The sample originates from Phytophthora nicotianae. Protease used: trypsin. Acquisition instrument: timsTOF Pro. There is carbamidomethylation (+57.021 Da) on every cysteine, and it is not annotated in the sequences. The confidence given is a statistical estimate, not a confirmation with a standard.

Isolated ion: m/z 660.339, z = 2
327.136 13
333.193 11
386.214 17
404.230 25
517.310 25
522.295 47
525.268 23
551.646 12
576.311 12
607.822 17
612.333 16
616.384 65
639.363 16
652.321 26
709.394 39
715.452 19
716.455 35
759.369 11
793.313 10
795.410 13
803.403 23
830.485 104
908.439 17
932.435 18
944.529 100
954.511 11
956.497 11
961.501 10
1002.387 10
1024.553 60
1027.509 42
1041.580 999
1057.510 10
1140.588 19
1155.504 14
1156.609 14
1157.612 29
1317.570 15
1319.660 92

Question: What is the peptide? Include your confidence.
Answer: YDPNDVVLAWK (99%)

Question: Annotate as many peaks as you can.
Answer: 333.193 [y(2)+], 404.230 [y(3)+], 517.310 [y(4)+], 616.384 [y(5)+], 715.452 [y(6)+], 830.485 [y(7)+], 944.529 [y(8)+], 1041.580 [y(9)+], 1156.609 [y(10)+], 1024.553 [y(9)-NH3+], 1319.660 [precursor+], 525.268 [internal PNDVV]

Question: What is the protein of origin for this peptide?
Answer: Alpha-N-acetylglucosaminidase (AM587_10013966, A0A0W8DC69), residues 761 to 771; the same sequence is also encoded elsewhere (other genes: 5).

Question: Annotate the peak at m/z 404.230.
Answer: mz=404.230; ion=y(3)+; description=the last 3 residues (AWK), charge 1+

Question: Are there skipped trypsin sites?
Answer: Count: 0.